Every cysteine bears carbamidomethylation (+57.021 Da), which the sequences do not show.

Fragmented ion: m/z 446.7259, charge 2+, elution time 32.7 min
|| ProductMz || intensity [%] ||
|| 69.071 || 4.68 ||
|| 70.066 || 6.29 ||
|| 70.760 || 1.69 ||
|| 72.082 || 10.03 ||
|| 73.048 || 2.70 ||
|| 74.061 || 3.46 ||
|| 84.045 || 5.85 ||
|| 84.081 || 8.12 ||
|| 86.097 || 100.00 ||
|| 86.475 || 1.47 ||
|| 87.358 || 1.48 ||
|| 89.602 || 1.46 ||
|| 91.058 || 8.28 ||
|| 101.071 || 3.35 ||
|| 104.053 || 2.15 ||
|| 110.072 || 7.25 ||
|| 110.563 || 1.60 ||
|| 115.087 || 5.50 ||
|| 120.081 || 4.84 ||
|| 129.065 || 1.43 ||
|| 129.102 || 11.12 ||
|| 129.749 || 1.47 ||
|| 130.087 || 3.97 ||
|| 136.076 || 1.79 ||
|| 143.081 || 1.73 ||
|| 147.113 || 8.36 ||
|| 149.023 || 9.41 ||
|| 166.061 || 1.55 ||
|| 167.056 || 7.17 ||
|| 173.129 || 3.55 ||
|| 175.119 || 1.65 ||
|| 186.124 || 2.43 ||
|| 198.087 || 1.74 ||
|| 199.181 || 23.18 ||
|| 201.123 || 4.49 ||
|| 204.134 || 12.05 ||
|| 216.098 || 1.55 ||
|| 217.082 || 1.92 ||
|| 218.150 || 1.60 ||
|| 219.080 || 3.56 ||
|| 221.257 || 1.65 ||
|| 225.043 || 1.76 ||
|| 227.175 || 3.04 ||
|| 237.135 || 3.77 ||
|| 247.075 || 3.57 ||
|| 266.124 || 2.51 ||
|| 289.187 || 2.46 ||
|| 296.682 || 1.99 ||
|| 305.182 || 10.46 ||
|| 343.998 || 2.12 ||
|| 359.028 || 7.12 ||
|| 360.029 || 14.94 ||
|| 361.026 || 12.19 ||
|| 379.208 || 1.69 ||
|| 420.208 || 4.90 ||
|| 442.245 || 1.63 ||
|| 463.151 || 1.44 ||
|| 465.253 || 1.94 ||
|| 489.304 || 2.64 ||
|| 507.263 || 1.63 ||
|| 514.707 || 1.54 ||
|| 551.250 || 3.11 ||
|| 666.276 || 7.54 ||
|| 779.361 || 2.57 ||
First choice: IIDMDTGK
Conf.: 0.99
Other candidates: nothing close
PTMs: none | Theoretical neutral mass: 891.4372 Da | Matched intensity: 56% | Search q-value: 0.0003 | Measured neutral mass: 891.437 Da
Marked peaks:
immonium T	74.061
immonium K-NH3	84.081
immonium L/I	86.097
immonium M	104.053
y1-H2O	129.102
y1-NH3	130.087
y1	147.113
y2-H2O	186.124
a2	199.181
y2	204.134
int(DT)	217.082
int(DM-CO)	219.080
b2	227.175
int(DM)	247.075
y3	305.182
y4	420.208
int(DMDT)	463.151
y5	551.250
y6	666.276
y7	779.361

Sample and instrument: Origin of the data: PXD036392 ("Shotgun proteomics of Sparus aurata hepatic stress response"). The biological source of the sample is Sparus aurata. Recorded for this sample: material: liver; trial: overcrowding; time: 54 days. The enzyme used for digestion was trypsin. Acquired on Q Exactive.